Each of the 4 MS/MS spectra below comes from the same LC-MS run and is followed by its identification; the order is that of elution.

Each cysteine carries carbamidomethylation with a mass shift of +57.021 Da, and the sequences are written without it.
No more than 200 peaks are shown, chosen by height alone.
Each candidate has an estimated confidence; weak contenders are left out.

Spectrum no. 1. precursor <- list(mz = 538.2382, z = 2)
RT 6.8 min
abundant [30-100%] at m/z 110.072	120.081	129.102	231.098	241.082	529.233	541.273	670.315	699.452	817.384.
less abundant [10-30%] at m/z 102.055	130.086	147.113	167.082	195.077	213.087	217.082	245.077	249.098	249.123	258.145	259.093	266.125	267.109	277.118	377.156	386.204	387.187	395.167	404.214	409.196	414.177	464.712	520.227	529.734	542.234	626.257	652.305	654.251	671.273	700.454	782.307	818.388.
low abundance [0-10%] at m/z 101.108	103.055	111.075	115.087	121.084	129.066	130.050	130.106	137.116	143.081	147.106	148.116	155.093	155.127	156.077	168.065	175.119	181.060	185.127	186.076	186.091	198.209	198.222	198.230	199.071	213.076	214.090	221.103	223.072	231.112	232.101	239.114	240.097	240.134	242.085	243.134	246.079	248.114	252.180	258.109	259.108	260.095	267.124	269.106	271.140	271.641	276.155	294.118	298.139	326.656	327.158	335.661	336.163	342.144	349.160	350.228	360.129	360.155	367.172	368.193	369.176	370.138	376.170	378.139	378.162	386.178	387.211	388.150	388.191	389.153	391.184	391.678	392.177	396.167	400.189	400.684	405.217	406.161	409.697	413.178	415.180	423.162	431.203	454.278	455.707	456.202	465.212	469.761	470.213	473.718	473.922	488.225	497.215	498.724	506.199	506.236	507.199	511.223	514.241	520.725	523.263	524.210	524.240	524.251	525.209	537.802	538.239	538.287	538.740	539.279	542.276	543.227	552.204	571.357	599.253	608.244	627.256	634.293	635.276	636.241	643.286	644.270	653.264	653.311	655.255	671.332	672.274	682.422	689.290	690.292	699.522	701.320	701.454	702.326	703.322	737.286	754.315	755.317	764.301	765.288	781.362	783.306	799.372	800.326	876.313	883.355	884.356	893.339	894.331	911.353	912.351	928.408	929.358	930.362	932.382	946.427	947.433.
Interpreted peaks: 101.108 = Imm-K | 102.055 = a(1) | 110.072 = Imm-H | 111.075 = Imm-H 13C | 120.081 = Imm-F | 121.084 = Imm-F 13C | 129.102 = y(1)-H2O | 130.086 = y(1)-NH3 | 130.106 = y(1)-H2O 13C | 147.113 = y(1) | 148.116 = y(1) 13C | 231.098 = a(2) | 232.101 = a(2) 13C | 239.114 = int. EH-CO | 241.082 = b(2)-H2O | 242.085 = b(2)-H2O 13C | 249.098 = int. EH-H2O | 249.123 = int. EF-CO | 258.109 = int. QQ(deam) | 258.145 = y(2)-H2O | 259.093 = b(2) | 259.108 = int. EF-H2O | 260.095 = b(2) 13C | 266.125 = int. HQ | 267.109 = int. EH | 271.140 = y(4)++ | 271.641 = y(4)++ 13C | 276.155 = y(2) | 277.118 = int. EF | 326.656 = y(5)-H2O++ | 327.158 = y(5)-H2O++ 13C | 335.661 = y(5)++ | 377.156 = int. EHQ-H2O | 378.162 = int. EHQ-H2O 13C | 386.204 = y(3)-H2O | 387.187 = y(3)-NH3 | 388.150 = b(3)-H2O | 388.191 = y(3)-NH3 13C | 389.153 = b(3)-H2O 13C | 395.167 = int. EHQ | 396.167 = int. FEH-H2O | 400.189 = y(6)-H2O++ | 400.684 = y(6)-NH3++ | 404.214 = y(3) | 405.217 = y(3) 13C | 406.161 = b(3) | 409.196 = y(6)++ | 409.697 = y(6)++ 13C | 414.177 = int. FEH | 415.180 = int. FEH 13C | 464.712 = y(7)-H2O++ | 465.212 = y(7)-H2O++ 13C | 473.718 = y(7)++ | 523.263 = y(4)-H2O | 524.210 = int. EHQQ(deam) | 524.251 = y(4)-NH3 | 525.209 = int. EHQQ(deam) 13C | 529.233 = prec-H2O++ | 529.734 = prec-H2O++ 13C | 538.239 = prec++ | 538.740 = prec++ 13C | 541.273 = y(4) | 542.234 = int. FEHQ | 542.276 = y(4) 13C | 652.305 = y(5)-H2O | 653.311 = y(5)-H2O 13C | 654.251 = b(5)-H2O | 655.255 = b(5)-H2O 13C | 670.315 = y(5) | 782.307 = b(6)-H2O | 783.306 = b(6)-H2O 13C | 799.372 = y(6)-H2O | 800.326 = b(6) | 817.384 = y(6) | 818.388 = y(6) 13C | 911.353 = b(7)-H2O | 912.351 = b(7)-H2O 13C | 928.408 = y(7)-H2O | 929.358 = b(7) | 930.362 = b(7) 13C | 946.427 = y(7) | 947.433 = y(7) 13C
Possible identities:
#1 EEFEHQQ(deam)K - secure
Protein: Heat shock cognate 71 kDa protein (HSPA8, P11142) | Position in protein: 590-597 | Stretches of unproven order: none

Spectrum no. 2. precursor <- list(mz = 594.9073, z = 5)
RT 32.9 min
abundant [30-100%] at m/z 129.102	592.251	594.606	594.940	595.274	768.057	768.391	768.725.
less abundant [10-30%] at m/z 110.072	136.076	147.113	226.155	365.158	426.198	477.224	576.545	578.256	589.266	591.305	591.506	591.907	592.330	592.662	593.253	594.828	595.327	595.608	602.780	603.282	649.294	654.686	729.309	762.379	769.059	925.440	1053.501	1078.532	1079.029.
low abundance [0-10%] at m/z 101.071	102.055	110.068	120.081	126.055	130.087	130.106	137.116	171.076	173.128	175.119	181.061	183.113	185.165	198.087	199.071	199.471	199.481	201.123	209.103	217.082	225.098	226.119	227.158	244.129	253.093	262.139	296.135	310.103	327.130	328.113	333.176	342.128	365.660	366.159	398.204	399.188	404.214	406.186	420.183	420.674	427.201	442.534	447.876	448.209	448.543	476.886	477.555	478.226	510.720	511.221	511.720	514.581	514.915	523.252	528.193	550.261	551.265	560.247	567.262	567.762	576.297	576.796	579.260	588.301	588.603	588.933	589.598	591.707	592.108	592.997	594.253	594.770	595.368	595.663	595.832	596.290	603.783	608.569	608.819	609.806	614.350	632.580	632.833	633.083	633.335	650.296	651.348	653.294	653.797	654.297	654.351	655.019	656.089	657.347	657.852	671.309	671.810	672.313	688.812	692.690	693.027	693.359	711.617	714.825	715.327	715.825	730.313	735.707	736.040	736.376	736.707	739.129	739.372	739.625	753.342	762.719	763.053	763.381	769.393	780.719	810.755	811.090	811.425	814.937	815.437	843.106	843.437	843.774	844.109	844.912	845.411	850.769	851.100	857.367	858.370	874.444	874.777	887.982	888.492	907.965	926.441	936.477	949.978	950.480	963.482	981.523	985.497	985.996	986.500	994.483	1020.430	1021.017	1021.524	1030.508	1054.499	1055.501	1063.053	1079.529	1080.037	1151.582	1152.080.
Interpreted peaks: 101.071 = a(1) | 102.055 = Imm-E | 110.072 = Imm-H | 120.081 = Imm-F | 129.102 = y(1)-H2O | 130.087 = y(1)-NH3 | 130.106 = y(1)-H2O 13C | 147.113 = y(1) | 198.087 = b(2)-H2O | 199.071 = b(2)-NH3 | 244.129 = y(2)-H2O | 262.139 = y(2) | 327.130 = b(3)-H2O | 328.113 = b(3)-NH3 | 333.176 = y(3) | 342.128 = int. PED | 404.214 = y(4) | 426.198 = b(4)-H2O | 427.201 = b(4)-H2O 13C | 523.252 = b(5)-H2O | 528.193 = int. PEDGE | 551.265 = int. RHEQ | 591.305 = prec-H2O^5 | 591.506 = prec-NH3^5 | 591.707 = prec-NH3^5 13C | 591.907 = prec-NH3^5 13C2 | 592.108 = prec-NH3^5 13C3 | 592.330 = y(15)+++ | 592.662 = y(15)+++ 13C | 592.997 = y(15)+++ 13C2 | 614.350 = y(6) | 651.348 = b(6)-H2O | 654.351 = y(17)+++ | 654.686 = y(17)+++ 13C | 655.019 = y(17)+++ 13C2 | 692.690 = y(18)+++ | 693.027 = y(18)+++ 13C | 693.359 = y(18)+++ 13C2 | 735.707 = y(19)+++ | 736.040 = y(19)+++ 13C | 736.376 = y(19)+++ 13C2 | 736.707 = y(19)+++ 13C3 | 768.057 = y(20)+++ | 768.391 = y(20)+++ 13C | 768.725 = y(20)+++ 13C2 | 769.059 = y(20)+++ 13C3 | 810.755 = y(21)+++ | 811.090 = y(21)+++ 13C | 811.425 = y(21)+++ 13C2 | 843.106 = y(22)+++ | 843.437 = y(22)+++ 13C | 843.774 = y(22)+++ 13C2 | 844.109 = y(22)+++ 13C3 | 887.982 = y(15)++ | 1151.582 = y(20)++ | 1152.080 = y(20)++ 13C
Possible identities:
#1 QSEVPKPEDGEPPRRHEQFIPIAADK - probable
Protein: Protein PRRC2C (PRRC2C, Q9Y520) | Position in protein: 1379-1404 | Stretches of unproven order: Q1-V4, G10-E11, P12-I20, P21-I22

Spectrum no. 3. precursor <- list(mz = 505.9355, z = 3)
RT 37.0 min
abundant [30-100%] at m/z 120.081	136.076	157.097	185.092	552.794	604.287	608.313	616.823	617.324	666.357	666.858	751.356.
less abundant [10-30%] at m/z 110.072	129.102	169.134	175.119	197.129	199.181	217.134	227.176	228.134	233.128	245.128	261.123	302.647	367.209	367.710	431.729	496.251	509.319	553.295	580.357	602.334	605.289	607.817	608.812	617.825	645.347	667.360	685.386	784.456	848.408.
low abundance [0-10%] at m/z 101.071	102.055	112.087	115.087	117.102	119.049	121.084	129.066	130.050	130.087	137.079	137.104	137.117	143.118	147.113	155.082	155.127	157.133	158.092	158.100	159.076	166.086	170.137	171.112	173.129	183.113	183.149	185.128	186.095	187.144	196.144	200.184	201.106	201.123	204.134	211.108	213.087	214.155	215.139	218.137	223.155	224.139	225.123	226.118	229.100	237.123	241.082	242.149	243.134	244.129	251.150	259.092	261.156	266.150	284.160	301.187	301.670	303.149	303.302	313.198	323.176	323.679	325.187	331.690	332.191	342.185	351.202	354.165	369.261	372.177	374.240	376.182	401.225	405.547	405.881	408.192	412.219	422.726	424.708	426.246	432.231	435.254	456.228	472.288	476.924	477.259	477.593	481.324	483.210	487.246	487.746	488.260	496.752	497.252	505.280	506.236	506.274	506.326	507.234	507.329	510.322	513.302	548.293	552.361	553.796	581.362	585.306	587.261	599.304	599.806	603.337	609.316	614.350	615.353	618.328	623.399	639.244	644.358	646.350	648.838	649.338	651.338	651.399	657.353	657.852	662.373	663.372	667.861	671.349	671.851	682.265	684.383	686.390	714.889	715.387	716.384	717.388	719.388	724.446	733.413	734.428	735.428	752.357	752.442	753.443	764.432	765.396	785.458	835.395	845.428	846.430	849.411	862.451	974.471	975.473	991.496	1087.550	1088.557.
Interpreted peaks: 101.071 = Imm-Q | 102.055 = Imm-E | 112.087 = Imm-R-NH3 | 120.081 = Imm-F | 121.084 = Imm-F 13C | 157.097 = a(2) | 158.092 = y(1)-NH3 | 158.100 = a(2) 13C | 175.119 = y(1) | 185.092 = b(2) | 186.095 = b(2) 13C | 266.150 = b(3)-H2O | 284.160 = b(3) | 323.176 = y(5)-NH3++ | 323.679 = y(5)-NH3++ 13C | 325.187 = int. PVQ | 331.690 = y(5)++ | 332.191 = y(5)++ 13C | 354.165 = int. LEE-H2O | 367.209 = y(6)++ | 367.710 = y(6)++ 13C | 372.177 = int. LEE | 401.225 = y(3)-NH3 | 412.219 = b(4) | 422.726 = y(7)-H2O++ | 431.729 = y(7)++ | 432.231 = y(7)++ 13C | 476.924 = y(12)+++ | 487.246 = y(8)-H2O++ | 487.746 = y(8)-H2O++ 13C | 488.260 = int. PFSR | 496.251 = y(8)++ | 496.752 = y(8)++ 13C | 497.252 = y(8)++ 13C2 | 548.293 = y(4)-NH3 | 552.794 = y(9)++ | 553.295 = y(9)++ 13C | 553.796 = y(9)++ 13C2 | 607.817 = y(10)-H2O++ | 608.313 = y(10)-NH3++ | 608.812 = y(10)-NH3++ 13C | 609.316 = y(10)-NH3++ 13C2 | 616.823 = y(10)++ | 617.324 = y(10)++ 13C | 617.825 = y(10)++ 13C2 | 618.328 = y(10)++ 13C3 | 644.358 = y(5)-H2O | 645.347 = y(5)-NH3 | 646.350 = y(5)-NH3 13C | 657.353 = y(11)-H2O++ | 657.852 = y(11)-H2O++ 13C | 662.373 = y(5) | 663.372 = y(5) 13C | 666.357 = y(11)++ | 666.858 = y(11)++ 13C | 667.360 = y(11)++ 13C2 | 667.861 = y(11)++ 13C3 | 671.349 = b(12)++ | 671.851 = b(12)++ 13C | 714.889 = y(12)++ | 715.387 = y(12)++ 13C | 716.384 = y(6)-NH3 | 717.388 = y(6)-NH3 13C | 733.413 = y(6) | 845.428 = y(7)-NH3 | 846.430 = y(7)-NH3 13C | 862.451 = y(7) | 974.471 = y(8)-NH3 | 975.473 = y(8)-NH3 13C | 991.496 = y(8) | 1087.550 = y(9)-NH3 | 1088.557 = y(9)-NH3 13C
Possible identities:
#1 SPVQLEEAPFSRR - secure
Protein: Protein phosphatase 1 regulatory subunit 12C (PPP1R12C, Q9BZL4) | Position in protein: 407-419 | Stretches of unproven order: P9-R12
Likely also present: YPFPMSNR [z=2] - 261.123 = b(2) | 408.192 = b(3) | 507.234 = y(4) | 604.287 = y(5) | 751.356 = y(6) | 848.408 = y(7)

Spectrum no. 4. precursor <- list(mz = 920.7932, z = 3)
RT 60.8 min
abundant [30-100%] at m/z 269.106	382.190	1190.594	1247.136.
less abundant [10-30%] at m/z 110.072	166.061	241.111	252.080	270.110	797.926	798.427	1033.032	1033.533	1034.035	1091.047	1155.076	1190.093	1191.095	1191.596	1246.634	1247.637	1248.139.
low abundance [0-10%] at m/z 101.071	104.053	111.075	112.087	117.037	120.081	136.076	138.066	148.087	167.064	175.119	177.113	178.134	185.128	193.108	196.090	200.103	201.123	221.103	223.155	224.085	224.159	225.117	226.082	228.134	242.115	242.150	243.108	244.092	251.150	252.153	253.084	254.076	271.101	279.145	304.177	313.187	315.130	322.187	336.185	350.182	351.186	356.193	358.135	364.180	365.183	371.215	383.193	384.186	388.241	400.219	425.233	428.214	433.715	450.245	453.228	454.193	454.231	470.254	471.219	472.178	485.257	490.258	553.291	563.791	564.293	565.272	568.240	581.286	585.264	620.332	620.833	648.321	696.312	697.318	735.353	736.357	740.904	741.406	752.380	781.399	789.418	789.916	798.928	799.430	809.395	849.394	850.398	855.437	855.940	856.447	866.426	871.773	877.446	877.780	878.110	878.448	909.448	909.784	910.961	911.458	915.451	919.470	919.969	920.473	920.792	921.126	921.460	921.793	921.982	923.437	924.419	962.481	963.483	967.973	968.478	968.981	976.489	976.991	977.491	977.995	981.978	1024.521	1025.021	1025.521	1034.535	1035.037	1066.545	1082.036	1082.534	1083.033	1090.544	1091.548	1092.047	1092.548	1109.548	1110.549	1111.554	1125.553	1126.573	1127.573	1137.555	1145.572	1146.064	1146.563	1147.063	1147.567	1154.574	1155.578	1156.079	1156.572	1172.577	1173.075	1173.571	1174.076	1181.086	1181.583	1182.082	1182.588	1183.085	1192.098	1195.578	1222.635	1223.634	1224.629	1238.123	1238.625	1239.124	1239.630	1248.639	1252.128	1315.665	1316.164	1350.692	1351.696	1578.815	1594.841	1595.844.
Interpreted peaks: 101.071 = Imm-Q | 104.053 = Imm-M | 110.072 = Imm-H | 111.075 = Imm-H 13C | 112.087 = Imm-R-NH3 | 120.081 = Imm-F | 136.076 = Imm-Y | 175.119 = y(1) | 185.128 = int. IA | 200.103 = int. AQ | 223.155 = int. HI-CO | 224.159 = int. HI-CO 13C | 228.134 = int. IN | 241.111 = a(2) | 242.115 = a(2) 13C | 242.150 = int. LQ | 243.108 = int. NQ | 244.092 = int. QD | 251.150 = int. HI | 252.153 = int. HI 13C | 269.106 = b(2) | 270.110 = b(2) 13C | 313.187 = int. IAQ | 315.130 = int. AQD | 322.187 = int. HIA | 356.193 = int. INQ | 358.135 = int. NQD | 364.180 = b(3)-H2O | 365.183 = b(3)-H2O 13C | 371.215 = y(3)-NH3 | 382.190 = b(3) | 383.193 = b(3) 13C | 388.241 = y(3) | 425.233 = a(4) | 428.214 = int. IAQD | 433.715 = y(7)++ | 450.245 = int. HIAQ | 453.228 = b(4) | 454.231 = b(4) 13C | 471.219 = int. QDIN | 472.178 = int. NQDN | 485.257 = y(4)-NH3 | 490.258 = y(8)++ | 553.291 = a(5) | 563.791 = y(9)++ | 564.293 = y(9)++ 13C | 581.286 = b(5) | 620.332 = y(10)++ | 620.833 = y(10)++ 13C | 648.321 = y(5)-NH3 | 696.312 = b(6) | 697.318 = b(6) 13C | 735.353 = y(6)-NH3 | 736.357 = y(6)-NH3 13C | 740.904 = y(12)++ | 741.406 = y(12)++ 13C | 752.380 = y(6) | 781.399 = a(7) | 789.418 = y(13)-NH3++ | 789.916 = y(13)-NH3++ 13C | 797.926 = y(13)++ | 798.427 = y(13)++ 13C | 798.928 = y(13)++ 13C2 | 799.430 = y(13)++ 13C3 | 809.395 = b(7) | 849.394 = y(7)-NH3 | 850.398 = y(7)-NH3 13C | 855.437 = y(14)++ | 855.940 = y(14)++ 13C | 856.447 = y(14)++ 13C2 | 866.426 = y(7) | 910.961 = y(15)-NH3++ | 911.458 = y(15)-NH3++ 13C | 920.792 = prec+++ | 921.126 = prec+++ 13C | 921.460 = prec+++ 13C2 | 921.793 = prec+++ 13C3 | 923.437 = b(8) | 962.481 = y(8)-NH3 | 963.483 = y(8)-NH3 13C | 967.973 = y(16)-NH3++ | 968.478 = y(16)-NH3++ 13C | 968.981 = y(16)-NH3++ 13C2 | 976.489 = y(16)++ | 976.991 = y(16)++ 13C | 977.491 = y(16)++ 13C2 | 977.995 = y(16)++ 13C3 | 1024.521 = y(17)-NH3++ | 1025.021 = y(17)-NH3++ 13C | 1025.521 = y(17)-NH3++ 13C2 | 1033.032 = y(17)++ | 1033.533 = y(17)++ 13C | 1034.035 = y(17)++ 13C2 | 1034.535 = y(17)++ 13C3 | 1082.036 = y(18)-NH3++ | 1082.534 = y(18)-NH3++ 13C | 1083.033 = y(18)-NH3++ 13C2 | 1090.544 = y(18)++ | 1091.047 = y(18)++ 13C | 1091.548 = y(18)++ 13C2 | 1092.047 = y(18)++ 13C3 | 1109.548 = y(9)-NH3 | 1110.549 = y(9)-NH3 13C | 1111.554 = y(9)-NH3 13C2 | 1126.573 = y(9) | 1127.573 = y(9) 13C | 1145.572 = y(19)-H2O++ | 1146.064 = y(19)-NH3++ | 1146.563 = y(19)-NH3++ 13C | 1147.063 = y(19)-NH3++ 13C2 | 1147.567 = y(19)-NH3++ 13C3 | 1154.574 = y(19)++ | 1155.076 = y(19)++ 13C | 1155.578 = y(19)++ 13C2 | 1156.079 = y(19)++ 13C3 | 1181.086 = y(20)-H2O++ | 1181.583 = y(20)-NH3++ | 1182.082 = y(20)-NH3++ 13C | 1182.588 = y(20)-NH3++ 13C2 | 1183.085 = y(20)-NH3++ 13C3 | 1190.093 = y(20)++ | 1190.594 = y(20)++ 13C | 1191.095 = y(20)++ 13C2 | 1191.596 = y(20)++ 13C3 | 1222.635 = y(10)-NH3 | 1223.634 = y(10)-NH3 13C | 1224.629 = y(10)-NH3 13C2 | 1238.123 = y(21)-NH3++ | 1238.625 = y(21)-NH3++ 13C | 1239.124 = y(21)-NH3++ 13C2 | 1239.630 = y(21)-NH3++ 13C3 | 1246.634 = y(21)++ | 1247.136 = y(21)++ 13C | 1247.637 = y(21)++ 13C2 | 1248.139 = y(21)++ 13C3 | 1350.692 = y(11)-NH3 | 1351.696 = y(11)-NH3 13C | 1594.841 = y(13) | 1595.844 = y(13) 13C
Possible identities:
#1 MHIAQDINQDNLQLFLNSYNGRR - secure
Protein: Protein NDRG3 (NDRG3, Q9UGV2) | Position in protein: 211-233 | Stretches of unproven order: M1-H2, L12-Q13, S18-N20, G21-R22

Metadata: The specimen is from Homo sapiens. Recorded for this sample: strain: HEK293; material: cells; extract: total proteome; method: SILAC labelling; fraction: 04. The proteins were cleaved with trypsin. Note that fragmentation was by HCD.